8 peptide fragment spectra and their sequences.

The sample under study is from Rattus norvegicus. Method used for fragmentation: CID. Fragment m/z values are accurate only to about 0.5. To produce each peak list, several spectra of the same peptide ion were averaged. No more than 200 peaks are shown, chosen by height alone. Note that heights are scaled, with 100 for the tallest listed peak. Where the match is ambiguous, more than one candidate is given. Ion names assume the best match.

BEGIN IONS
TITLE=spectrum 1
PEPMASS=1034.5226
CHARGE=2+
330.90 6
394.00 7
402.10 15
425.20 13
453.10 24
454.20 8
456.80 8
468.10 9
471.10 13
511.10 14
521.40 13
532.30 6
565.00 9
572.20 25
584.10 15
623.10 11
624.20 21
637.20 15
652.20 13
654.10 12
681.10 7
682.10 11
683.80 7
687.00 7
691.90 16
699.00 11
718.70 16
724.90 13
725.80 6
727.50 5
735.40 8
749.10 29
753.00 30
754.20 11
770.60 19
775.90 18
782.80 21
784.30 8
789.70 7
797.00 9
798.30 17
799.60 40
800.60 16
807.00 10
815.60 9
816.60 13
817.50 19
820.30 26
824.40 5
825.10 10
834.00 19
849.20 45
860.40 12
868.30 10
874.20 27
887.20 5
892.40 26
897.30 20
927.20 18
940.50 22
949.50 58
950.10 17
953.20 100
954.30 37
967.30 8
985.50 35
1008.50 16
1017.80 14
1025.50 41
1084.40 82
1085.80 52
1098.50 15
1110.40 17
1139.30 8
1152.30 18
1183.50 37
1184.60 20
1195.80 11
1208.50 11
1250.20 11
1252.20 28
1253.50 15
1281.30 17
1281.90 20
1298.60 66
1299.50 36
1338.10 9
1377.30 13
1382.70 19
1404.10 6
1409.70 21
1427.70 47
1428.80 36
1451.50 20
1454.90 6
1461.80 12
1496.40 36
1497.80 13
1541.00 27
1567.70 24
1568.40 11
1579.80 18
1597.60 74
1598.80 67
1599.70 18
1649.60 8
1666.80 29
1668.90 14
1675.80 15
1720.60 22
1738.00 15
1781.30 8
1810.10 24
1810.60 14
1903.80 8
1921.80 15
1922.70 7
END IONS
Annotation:
330.90 y3 +ALK
402.10 y4 +A
572.20 y6 +AV
953.20 y9 +HED
1084.40 y10 +M
1183.50 y11 +V
1298.60 y12 +D
1427.70 y13 +E
1597.60 y15 +GL
799.60 y15^2
849.20 y16^2 +V
892.40 y17^2 +S
949.50 y18^2 +N
471.10 b5
1496.40 b14
1567.70 b15 +A
784.30 b15^2
1666.80 b16 +V
1921.80 b19 +AAL
798.30 y8-H2O
453.10 b5-H2O
511.10 b6-NH3
623.10 b7-H2O
624.20 b7-NH3
868.30 b9-NH3
967.30 b10-NH3
1649.60 b16-NH3
1720.60 b17-NH3
1903.80 b19-H2O
1025.50 precursor-H2O^2
954.30 y9 isotope
1184.60 y11 isotope
1299.50 y12 isotope
1428.80 y13 isotope
1922.70 b19 isotope
Matches:
  AVNSVGLEDVMHEDAVAALK (firm)
Formula: C88H146N24O31S
Cleavages seen: 14 of 19
Organism: Rattus norvegicus

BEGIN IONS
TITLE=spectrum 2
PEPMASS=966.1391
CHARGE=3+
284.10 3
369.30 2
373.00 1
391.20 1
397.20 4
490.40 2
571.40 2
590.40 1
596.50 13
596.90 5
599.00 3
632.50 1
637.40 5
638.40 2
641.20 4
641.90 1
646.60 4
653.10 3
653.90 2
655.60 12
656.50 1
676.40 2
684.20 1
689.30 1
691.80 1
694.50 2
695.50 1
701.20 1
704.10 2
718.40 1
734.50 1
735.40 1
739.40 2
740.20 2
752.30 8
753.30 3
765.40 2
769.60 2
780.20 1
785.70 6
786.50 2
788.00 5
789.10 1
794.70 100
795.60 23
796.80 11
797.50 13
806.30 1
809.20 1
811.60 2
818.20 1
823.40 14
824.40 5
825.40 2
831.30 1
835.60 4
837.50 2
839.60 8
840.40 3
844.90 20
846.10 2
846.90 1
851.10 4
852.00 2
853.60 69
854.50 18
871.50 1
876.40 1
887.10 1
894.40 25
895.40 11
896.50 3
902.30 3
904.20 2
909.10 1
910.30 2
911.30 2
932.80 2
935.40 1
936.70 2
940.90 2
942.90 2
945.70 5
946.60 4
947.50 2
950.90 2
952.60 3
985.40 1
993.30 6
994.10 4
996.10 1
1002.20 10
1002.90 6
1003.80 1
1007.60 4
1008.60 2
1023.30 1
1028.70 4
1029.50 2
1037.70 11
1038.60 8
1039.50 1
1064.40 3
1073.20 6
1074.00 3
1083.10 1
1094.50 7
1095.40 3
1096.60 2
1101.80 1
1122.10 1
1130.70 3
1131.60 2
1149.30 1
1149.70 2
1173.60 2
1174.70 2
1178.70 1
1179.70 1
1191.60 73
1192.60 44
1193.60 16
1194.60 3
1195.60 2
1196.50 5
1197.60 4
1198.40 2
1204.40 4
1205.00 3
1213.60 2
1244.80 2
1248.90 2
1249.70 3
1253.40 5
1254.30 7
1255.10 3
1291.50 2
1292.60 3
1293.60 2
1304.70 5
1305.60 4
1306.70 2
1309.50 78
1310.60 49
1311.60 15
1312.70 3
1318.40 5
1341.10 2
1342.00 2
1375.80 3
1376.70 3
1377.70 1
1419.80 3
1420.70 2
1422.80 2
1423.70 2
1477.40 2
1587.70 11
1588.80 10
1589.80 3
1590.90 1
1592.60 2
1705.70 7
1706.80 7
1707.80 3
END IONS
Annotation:
894.40 y8
1007.60 y9 +L
1191.60 y11 +LA
596.50 y11^2
1587.70 y15
794.70 y15^2
1254.30 y23^2
1304.70 y24^2 +T
1309.50 b12
655.60 b12^2
1705.70 b16
853.60 b16^2
1002.20 b19^2 +LAL
895.40 y8 isotope
1008.60 y9 isotope
1192.60 y11 isotope
1310.60 b12 isotope
1588.80 y15 isotope
1706.80 b16 isotope
Matches:
  GAC[Carbamidomethyl]TM[Oxidation]SDVVERSLEGPLALTTDKSSQK (good)
Formula: C118H202N34O46S2
Cleavages seen: 6 of 26

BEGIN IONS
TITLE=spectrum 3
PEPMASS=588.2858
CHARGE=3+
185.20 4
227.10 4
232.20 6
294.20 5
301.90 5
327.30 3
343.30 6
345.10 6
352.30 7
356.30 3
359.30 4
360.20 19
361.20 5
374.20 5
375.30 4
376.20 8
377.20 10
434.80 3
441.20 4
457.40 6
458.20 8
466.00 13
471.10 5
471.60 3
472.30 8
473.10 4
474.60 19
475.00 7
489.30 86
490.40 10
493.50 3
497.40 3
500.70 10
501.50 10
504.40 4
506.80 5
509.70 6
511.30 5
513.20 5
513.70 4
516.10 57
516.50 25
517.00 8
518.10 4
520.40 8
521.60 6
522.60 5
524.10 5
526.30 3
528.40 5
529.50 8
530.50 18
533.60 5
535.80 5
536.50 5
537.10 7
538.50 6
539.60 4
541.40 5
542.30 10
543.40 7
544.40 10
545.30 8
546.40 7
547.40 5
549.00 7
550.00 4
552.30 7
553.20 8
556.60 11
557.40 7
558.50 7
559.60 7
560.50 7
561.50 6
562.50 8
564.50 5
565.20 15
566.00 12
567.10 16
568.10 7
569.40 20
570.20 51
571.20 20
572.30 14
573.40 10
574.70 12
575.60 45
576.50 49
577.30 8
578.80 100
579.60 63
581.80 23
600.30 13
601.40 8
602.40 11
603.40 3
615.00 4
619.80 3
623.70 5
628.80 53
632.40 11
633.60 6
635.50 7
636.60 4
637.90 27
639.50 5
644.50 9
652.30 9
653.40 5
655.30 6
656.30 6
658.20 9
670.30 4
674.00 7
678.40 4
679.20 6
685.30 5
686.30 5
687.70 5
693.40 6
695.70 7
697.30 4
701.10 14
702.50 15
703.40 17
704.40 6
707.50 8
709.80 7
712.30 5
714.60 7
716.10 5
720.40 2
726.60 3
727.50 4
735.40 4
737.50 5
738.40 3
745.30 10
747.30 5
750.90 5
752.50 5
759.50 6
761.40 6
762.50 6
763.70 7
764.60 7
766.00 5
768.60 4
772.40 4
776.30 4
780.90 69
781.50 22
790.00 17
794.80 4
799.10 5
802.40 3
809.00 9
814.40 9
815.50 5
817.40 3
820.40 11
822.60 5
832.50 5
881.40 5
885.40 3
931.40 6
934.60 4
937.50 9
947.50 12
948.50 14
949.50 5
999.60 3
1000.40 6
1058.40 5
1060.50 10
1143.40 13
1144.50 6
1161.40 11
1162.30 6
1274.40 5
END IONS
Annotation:
232.20 y2 +GR
360.20 y3 +Q
489.30 y4 +E
602.40 y5 +I
703.40 y6 +T
832.50 y7 +E
553.20 y9^2 +SW
790.00 y14^2
185.20 b2 +AL
345.10 b4 +GC
458.20 b5 +L
658.20 b7 +EA
745.30 b8 +S
931.40 b9 +W
1060.50 b10 +E
1161.40 b11 +T
637.90 b12^2 +I
702.50 b13^2 +E
814.40 y7-H2O
780.90 y14-H2O^2
628.80 b12-H2O^2
361.20 y3 isotope
490.40 y4 isotope
603.40 y5 isotope
704.40 y6 isotope
1162.30 b11 isotope
Matches:
  ALGCLEASWETIEQGR (firm)
Formula: C75H119N21O26S
Cleavages seen: 11 of 15

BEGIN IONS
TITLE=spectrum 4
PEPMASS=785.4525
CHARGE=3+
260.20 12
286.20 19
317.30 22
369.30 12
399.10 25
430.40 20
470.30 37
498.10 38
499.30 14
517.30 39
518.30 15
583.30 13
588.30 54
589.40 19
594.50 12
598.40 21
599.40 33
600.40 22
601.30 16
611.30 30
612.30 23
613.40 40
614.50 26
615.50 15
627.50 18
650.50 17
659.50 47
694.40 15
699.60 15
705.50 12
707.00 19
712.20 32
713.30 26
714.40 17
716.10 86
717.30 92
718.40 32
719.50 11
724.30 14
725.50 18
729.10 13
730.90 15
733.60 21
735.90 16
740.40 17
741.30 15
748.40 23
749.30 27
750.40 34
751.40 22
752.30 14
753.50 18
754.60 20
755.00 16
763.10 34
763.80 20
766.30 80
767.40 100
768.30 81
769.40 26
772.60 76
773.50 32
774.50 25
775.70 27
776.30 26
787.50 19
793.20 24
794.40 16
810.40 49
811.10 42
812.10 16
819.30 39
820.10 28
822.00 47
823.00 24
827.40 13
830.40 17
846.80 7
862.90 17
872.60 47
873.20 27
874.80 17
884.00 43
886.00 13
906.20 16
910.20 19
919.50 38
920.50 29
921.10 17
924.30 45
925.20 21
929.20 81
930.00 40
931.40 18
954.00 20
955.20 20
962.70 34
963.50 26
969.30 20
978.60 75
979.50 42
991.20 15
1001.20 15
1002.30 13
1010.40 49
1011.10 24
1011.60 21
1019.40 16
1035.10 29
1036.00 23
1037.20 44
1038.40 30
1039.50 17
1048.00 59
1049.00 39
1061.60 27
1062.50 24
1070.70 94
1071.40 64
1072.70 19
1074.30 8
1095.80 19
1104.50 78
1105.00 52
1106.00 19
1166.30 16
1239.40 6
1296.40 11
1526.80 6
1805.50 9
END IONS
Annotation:
517.30 y5
588.30 y6 +A
717.30 y7 +E
830.40 y8 +L
931.40 y9 +T
594.50 y11^2 +EQ
659.50 y12^2 +E
716.10 y13^2 +L
772.60 y14^2 +L
822.00 y15^2 +V
872.60 y16^2 +T
929.20 y17^2 +L
978.60 y18^2 +V
1035.10 y19^2 +L
1070.70 y20^2 +A
399.10 b4
498.10 b5 +V
611.30 b6 +L
811.10 b8 +TV
924.30 b9 +L
1166.30 b11 +LE
763.10 b14^2 +EQT
819.30 b15^2 +L
884.00 b16^2 +E
919.50 b17^2 +A
962.70 b18^2 +S
1048.00 b20^2 +LG
1104.50 b21^2 +L
1526.80 y14-NH3
793.20 b8-H2O
810.40 b15-H2O^2
954.00 b18-H2O^2
1010.40 b19-H2O^2
712.20 b7 or b13^2
1019.40 b19^2 or b10-H2O
499.30 b5 isotope
518.30 y5 isotope
589.40 y6 isotope
718.40 y7 isotope
812.10 b8 isotope
925.20 b9 isotope
Matches:
  DVALVLTVLLEEQTLEASLGLK (firm)
Formula: C106H184N24O35
Cleavages seen: 18 of 21
Organism: Rattus norvegicus

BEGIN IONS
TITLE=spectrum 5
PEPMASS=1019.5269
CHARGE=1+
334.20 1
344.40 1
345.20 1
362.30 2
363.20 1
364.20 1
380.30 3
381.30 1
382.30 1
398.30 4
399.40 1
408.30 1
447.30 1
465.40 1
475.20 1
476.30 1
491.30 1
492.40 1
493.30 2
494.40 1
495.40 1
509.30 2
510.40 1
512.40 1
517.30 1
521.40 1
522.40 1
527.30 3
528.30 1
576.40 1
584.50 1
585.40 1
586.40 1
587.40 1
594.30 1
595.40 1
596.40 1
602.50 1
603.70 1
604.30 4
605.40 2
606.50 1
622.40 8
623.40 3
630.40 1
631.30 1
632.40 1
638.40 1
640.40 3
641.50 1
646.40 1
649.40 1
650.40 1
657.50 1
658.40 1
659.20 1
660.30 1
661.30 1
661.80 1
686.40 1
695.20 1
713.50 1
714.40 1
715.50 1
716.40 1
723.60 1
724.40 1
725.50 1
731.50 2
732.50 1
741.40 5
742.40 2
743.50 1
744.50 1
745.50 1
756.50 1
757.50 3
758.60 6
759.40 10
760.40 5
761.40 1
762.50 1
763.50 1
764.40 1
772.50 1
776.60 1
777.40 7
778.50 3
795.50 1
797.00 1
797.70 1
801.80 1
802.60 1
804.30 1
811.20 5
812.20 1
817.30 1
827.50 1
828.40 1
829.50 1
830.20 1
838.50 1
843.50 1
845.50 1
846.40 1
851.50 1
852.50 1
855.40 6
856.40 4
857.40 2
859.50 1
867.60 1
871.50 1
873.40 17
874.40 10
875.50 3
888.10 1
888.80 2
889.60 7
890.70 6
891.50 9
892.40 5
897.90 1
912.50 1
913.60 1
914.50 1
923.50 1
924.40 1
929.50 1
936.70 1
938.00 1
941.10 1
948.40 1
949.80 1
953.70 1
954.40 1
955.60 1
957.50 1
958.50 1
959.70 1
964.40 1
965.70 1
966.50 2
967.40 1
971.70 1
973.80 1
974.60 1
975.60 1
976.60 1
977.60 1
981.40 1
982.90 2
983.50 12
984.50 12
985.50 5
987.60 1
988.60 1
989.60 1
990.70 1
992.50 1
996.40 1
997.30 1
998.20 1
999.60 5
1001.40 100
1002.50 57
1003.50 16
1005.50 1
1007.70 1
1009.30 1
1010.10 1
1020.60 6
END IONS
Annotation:
527.30 y4
640.40 y5 +L
777.40 y6 +H
873.40 b7
741.40 b6-H2O
759.40 b6 or y6-H2O
1001.40 precursor-H2O
528.30 y4 isotope
641.50 y5 isotope
742.40 b6-H2O isotope
778.50 y6 isotope
874.40 b7 isotope
Matches:
  EIHLEHNK (firm)
Formula: C44H70N14O14
Cleavages seen: 4 of 7

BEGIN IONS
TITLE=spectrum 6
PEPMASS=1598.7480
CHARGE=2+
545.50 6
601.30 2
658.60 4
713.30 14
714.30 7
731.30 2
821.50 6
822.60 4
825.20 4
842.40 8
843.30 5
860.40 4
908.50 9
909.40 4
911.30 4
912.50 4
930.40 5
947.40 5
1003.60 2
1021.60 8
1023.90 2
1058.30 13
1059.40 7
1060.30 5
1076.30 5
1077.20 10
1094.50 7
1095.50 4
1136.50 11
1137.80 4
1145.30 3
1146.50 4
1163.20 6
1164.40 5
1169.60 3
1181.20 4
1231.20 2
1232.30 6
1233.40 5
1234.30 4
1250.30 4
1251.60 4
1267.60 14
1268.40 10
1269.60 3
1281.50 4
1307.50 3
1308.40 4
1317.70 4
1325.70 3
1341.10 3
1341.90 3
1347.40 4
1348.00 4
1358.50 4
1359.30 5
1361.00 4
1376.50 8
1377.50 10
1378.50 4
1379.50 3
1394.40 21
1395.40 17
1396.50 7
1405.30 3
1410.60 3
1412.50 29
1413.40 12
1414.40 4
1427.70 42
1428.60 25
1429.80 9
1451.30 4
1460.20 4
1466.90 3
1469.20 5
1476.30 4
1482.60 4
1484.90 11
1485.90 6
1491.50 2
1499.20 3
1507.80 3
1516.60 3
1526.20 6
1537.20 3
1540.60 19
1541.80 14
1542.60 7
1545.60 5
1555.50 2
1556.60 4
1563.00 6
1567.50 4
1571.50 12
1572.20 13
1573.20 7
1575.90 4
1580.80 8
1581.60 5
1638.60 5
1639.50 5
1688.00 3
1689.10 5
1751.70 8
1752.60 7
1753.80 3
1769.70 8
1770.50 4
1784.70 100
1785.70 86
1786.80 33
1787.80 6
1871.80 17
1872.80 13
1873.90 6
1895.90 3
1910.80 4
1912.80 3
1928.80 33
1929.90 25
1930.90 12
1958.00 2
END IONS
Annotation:
821.50 y7
908.50 y8 +S
1021.60 y9 +L
1136.50 y10 +D
1267.60 y11 +M
1427.70 y12 +C[Carbamidomethyl]
1540.60 y13 +L
1784.70 y15 +PF
1871.80 y16 +S
1928.80 y17 +G
1484.90 y26^2
731.30 b6
860.40 b7 +E
947.40 b8 +S
1094.50 b9 +F
1412.50 b13
1769.70 b16 +PFL
1003.60 y9-H2O
1410.60 y12-NH3
1910.80 y17-H2O
713.30 b6-H2O
1076.30 b9-H2O
1077.20 b9-NH3
1250.30 b11-H2O
1307.50 b12-H2O
1308.40 b12-NH3
1394.40 b13-H2O
1491.50 b14-H2O
1638.60 b15-H2O
1751.70 b16-H2O
909.40 y8 isotope
1095.50 b9 isotope
1413.40 b13 isotope
1428.60 y12 isotope
1770.50 b16 isotope
1785.70 y15 isotope
1872.80 y16 isotope
1929.90 y17 isotope
Matches:
  EVC[Carbamidomethyl]DNLESFSSGSPFLC[Carbamidomethyl]MDLSYITALLK (firm)
Formula: C140H218N32O47S3
Cleavages seen: 15 of 27
Organism: Rattus norvegicus

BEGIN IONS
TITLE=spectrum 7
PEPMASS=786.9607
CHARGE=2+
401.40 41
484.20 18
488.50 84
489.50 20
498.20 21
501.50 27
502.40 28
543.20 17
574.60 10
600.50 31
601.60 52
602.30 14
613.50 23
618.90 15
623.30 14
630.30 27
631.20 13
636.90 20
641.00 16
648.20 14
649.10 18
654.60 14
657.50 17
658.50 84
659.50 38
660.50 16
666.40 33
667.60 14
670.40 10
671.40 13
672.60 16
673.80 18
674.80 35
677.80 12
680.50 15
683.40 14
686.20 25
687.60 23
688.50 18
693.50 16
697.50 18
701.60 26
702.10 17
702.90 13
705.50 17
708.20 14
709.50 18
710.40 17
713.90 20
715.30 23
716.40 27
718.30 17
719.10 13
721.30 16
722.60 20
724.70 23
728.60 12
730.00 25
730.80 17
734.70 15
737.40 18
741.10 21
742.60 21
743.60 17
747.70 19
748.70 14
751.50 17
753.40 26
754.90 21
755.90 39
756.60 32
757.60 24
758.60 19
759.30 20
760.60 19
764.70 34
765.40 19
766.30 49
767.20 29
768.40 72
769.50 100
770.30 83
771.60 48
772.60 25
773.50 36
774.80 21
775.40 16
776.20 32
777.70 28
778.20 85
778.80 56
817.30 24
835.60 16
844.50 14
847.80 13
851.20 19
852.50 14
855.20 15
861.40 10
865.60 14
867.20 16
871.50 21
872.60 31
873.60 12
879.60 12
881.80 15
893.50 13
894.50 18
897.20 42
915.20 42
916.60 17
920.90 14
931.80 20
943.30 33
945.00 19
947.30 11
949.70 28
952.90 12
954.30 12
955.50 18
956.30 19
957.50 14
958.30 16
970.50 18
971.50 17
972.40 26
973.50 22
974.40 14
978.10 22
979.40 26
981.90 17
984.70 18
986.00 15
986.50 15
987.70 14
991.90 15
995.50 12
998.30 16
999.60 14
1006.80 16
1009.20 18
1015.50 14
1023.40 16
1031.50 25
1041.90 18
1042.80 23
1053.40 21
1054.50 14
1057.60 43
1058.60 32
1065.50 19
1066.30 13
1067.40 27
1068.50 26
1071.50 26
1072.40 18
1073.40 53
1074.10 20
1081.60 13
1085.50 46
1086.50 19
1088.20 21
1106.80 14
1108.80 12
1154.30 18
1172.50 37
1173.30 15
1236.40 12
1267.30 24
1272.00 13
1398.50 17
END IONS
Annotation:
401.40 y3 +ILR
488.50 y4 +S
601.60 y5 +L
658.50 y6 +G
771.60 y7 +L
872.60 y8 +T
502.40 b5
630.30 b6 +Q
1085.50 b11
683.40 b7-H2O
778.20 precursor-H2O^2
489.50 y4 isotope
631.20 b6 isotope
659.50 y6 isotope
772.60 y7 isotope
873.60 y8 isotope
1086.50 b11 isotope
Matches:
  AMVTVQATLGLSILR (firm)
Formula: C69H125N19O20S
Cleavages seen: 8 of 14

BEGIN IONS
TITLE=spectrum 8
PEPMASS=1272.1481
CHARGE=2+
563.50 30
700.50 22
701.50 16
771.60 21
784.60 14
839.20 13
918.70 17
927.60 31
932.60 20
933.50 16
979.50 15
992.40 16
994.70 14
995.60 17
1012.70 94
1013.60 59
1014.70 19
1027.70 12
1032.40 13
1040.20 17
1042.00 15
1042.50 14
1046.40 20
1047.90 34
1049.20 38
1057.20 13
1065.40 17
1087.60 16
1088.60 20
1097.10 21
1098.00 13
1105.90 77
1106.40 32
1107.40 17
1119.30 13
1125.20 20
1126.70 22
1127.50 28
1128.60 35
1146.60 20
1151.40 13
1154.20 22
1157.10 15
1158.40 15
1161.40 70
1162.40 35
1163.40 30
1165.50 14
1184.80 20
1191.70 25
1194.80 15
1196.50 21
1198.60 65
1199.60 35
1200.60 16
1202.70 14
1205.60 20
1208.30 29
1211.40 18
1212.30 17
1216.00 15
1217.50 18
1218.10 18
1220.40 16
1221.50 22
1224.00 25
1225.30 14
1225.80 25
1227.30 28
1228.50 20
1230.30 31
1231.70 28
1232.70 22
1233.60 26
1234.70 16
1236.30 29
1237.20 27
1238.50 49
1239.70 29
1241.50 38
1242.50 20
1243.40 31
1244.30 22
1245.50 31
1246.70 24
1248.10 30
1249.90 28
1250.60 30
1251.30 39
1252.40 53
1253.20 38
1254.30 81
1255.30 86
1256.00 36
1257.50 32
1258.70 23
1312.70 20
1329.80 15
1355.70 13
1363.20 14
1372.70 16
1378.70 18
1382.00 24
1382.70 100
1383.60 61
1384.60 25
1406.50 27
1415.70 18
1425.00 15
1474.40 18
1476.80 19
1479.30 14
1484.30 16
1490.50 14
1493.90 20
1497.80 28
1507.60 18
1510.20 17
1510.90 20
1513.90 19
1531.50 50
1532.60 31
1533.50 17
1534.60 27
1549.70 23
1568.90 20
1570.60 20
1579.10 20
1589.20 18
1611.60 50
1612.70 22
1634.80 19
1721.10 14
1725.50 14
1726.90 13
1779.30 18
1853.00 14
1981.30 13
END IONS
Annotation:
700.50 y5
1012.70 y8 +QLA
1127.50 y9 +D
1198.60 y10 +A
1382.70 y12 +AI
1497.80 y13 +D
1611.60 y14 +N
1853.00 y16 +KI
1047.90 y18^2 +IE
1105.90 y19^2 +D
1046.40 b9
1161.40 b10 +D
1531.50 b14
1013.60 y8 isotope
1162.40 b10 isotope
1199.60 y10 isotope
1383.60 y12 isotope
1532.60 b14 isotope
1612.70 y14 isotope
Matches:
  FADDIEKINDAIADQLAHFLQR (firm)
Formula: C113H175N31O36
Cleavages seen: 10 of 21
Organism: Rattus norvegicus